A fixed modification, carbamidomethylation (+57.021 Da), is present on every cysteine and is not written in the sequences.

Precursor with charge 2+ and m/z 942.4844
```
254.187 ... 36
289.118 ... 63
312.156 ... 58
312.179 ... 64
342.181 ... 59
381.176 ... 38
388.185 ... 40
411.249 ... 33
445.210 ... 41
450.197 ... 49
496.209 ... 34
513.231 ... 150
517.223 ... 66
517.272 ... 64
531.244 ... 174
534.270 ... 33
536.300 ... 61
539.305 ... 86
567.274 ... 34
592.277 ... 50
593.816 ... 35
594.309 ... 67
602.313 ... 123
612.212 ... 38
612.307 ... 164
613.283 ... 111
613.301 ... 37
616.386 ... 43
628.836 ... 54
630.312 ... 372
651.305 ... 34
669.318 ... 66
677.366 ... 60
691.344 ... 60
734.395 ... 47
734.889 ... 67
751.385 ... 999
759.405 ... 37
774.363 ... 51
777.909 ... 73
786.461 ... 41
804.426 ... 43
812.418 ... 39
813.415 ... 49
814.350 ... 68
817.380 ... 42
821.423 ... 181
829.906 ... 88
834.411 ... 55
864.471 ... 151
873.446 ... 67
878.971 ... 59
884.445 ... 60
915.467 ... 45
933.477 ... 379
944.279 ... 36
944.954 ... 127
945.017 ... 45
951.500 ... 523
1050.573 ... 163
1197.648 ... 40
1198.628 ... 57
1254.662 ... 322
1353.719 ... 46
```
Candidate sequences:
#1 EISSNVGFVSLPDQVHR | 99%
Chemical formula: C82H130N24O27
Calculated mass: 1882.9537 Da
Bonds covered: 13 of 16
Observed mass: 1882.954 Da
Stretches of unproven order: E1-I2, P12-D13, H16-R17
Peak identities: y(6) = 751.385 | y(8) = 951.500 | b(9) = 933.477 | b(6) = 630.312 | y(11) = 1254.662 | y(15) 2+ = 821.423 | b(5) = 531.244 | b(6)-H2O = 612.307 | y(9) = 1050.573 | y(7) = 864.471 | b(5)-H2O = 513.231 | a(6) = 602.313 | b(6)-NH3 = 613.283 | y(4) = 539.305 | y(14) 2+ = 777.909 | b(7)-H2O = 669.318 | y(2) = 312.179 | y(9)-NH3 2+ = 517.272 | y(12) 2+ = 677.366 | b(3)-H2O = 312.156 | b(8) = 834.411 | y(13) 2+ = 734.395 | y(12) = 1353.719 | b(9)-H2O = 915.467 | b(8)-NH3 = 817.380 | int. SSNV = 388.185 | y(10) = 1197.648 | y(15)-H2O 2+ = 812.418 | y(3) = 411.249

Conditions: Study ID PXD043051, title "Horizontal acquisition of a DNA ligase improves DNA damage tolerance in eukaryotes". This one is from Adineta vaga. Conditions of this sample: material: whole animal soluble protein extract. The protease here was trypsin. The instrument used was timsTOF Pro.